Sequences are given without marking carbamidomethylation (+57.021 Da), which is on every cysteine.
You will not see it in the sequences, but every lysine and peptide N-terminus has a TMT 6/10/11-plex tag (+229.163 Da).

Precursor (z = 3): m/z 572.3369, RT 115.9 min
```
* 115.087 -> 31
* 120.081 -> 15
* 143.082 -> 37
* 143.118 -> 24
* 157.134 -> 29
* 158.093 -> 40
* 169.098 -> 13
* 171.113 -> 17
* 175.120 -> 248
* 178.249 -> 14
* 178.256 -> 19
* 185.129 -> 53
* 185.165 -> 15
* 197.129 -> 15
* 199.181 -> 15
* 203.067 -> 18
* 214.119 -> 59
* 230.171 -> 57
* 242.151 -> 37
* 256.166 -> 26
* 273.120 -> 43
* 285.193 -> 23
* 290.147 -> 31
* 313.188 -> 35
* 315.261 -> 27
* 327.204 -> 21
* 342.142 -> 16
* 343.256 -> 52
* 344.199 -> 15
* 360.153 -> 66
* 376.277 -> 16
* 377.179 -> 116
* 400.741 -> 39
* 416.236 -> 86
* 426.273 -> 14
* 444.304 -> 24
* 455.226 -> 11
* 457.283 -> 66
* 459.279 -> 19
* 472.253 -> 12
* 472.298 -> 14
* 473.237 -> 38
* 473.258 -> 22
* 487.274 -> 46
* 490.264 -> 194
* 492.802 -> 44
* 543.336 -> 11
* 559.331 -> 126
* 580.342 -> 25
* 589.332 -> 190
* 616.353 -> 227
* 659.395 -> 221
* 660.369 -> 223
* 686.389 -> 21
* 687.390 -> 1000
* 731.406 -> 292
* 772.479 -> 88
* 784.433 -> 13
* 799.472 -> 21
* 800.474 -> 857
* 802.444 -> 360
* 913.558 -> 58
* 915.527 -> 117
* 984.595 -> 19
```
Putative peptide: ITDGAIIAAAVLSDR
Confidence in the match: very strong
Other candidates: -
Modifications: only the fixed ones
Theoretical neutral mass: 1713.9828 Da
Precursor mass error: +3.5 ppm
Intensity explained: 89%
Bonds covered: 14 of 14
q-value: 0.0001
Source protein: Chaperone protein ClpB (clpB, B8FXB9)
Residues: 367-381
Protein's organism: Desulfitobacterium hafniense
Precursor neutral mass: 1713.989 Da
Marked peaks: int(AA-CO) (115.087), int(AA) (143.082), int(AV-CO) (143.118), int(AI-CO) (157.134), y1-NH3 (158.093), int(AV) (171.113), y1 (175.120), int(AI) (185.129), int(SD) (203.067), int(AAA) (214.119), whole tag (230.171), int(GAI) (242.151), int(IAA) (256.166), y2-NH3 (273.120), y2 (290.147), int(AAAV) (313.188), a1 (315.261), int(IAAA) (327.204), b1 (343.256), y3-NH3 (360.153), y3 (377.179), b2 (444.304), y4-H2O (472.253), y4-NH3 (473.237), y4 (490.264), b3 (559.331), y5 (589.332), b4 (616.353), a5 (659.395), y6 (660.369), b5 (687.390), y7 (731.406), a6 (772.479), y8-H2O (784.433), b6 (800.474), y8 (802.444), b7 (913.558), y9 (915.527), b8 (984.595)

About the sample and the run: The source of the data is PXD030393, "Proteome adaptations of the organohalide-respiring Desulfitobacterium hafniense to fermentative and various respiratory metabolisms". Derived from Desulfitobacterium hafniense DCB-2. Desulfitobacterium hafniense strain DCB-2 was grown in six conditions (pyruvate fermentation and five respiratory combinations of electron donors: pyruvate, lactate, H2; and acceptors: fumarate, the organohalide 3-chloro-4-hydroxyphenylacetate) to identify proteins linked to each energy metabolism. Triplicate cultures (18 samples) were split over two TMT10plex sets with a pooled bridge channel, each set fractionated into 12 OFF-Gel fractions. Proteins were subjected to digestion with trypsin. The instrument in this experiment was Orbitrap Fusion Lumos; ions were fragmented by HCD.